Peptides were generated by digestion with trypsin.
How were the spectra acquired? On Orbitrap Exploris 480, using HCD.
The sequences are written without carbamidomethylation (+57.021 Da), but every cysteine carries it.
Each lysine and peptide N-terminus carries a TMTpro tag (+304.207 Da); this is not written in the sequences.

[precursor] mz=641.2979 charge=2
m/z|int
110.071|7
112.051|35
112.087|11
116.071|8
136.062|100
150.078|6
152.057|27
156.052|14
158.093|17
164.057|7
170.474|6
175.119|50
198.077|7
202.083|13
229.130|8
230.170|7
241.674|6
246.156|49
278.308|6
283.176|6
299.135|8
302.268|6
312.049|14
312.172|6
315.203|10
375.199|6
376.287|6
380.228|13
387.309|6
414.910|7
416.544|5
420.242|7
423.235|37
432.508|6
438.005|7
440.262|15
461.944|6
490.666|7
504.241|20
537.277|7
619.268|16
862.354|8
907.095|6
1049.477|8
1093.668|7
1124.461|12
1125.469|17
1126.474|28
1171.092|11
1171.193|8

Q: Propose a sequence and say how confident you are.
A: DQDDEEAR, 99%

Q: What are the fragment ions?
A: 112.087 = immonium R-NH3; 158.093 = y1-NH3; 175.119 = y1; 229.130 = y2-NH3; 246.156 = y2; 375.199 = y3; 420.242 = b1; 504.241 = y4; 619.268 = y5; 862.354 = y7

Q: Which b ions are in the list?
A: b1.

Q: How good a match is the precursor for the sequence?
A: By calculation the m/z is 641.2975, which means an error of +0.6 ppm.

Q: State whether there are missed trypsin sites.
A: No.